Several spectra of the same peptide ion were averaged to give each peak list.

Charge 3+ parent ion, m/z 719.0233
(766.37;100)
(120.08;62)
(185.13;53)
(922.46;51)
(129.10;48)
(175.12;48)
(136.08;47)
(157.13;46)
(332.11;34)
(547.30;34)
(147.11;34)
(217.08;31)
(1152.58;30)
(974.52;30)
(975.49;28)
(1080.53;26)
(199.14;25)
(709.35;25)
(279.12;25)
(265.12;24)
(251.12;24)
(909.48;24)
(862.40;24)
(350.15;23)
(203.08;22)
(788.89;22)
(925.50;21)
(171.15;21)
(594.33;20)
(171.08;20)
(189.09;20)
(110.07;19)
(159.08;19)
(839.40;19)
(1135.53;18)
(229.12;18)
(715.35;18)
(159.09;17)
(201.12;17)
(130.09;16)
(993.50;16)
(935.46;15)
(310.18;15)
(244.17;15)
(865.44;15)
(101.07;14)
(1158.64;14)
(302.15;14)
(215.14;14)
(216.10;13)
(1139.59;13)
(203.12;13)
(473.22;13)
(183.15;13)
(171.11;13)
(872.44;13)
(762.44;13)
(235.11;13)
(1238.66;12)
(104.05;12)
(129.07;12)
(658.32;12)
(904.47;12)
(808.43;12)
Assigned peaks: 147.11 [y1 +K], 310.18 [y2 +Y], 185.13 [b2 +AL], 862.40 [b9], 129.10 [y1-H2O], 130.09 [y1-NH3], 157.13 [a2], 136.08 [Y immonium]
Top candidate: ALVDAGYDGIVSAGVGN[+0.9840]GN[+0.9840]LYK
Match confidence: toss-up
Competing matches: nothing close

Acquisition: Organism: Escherichia coli. Spectra were acquired by HCD fragmentation.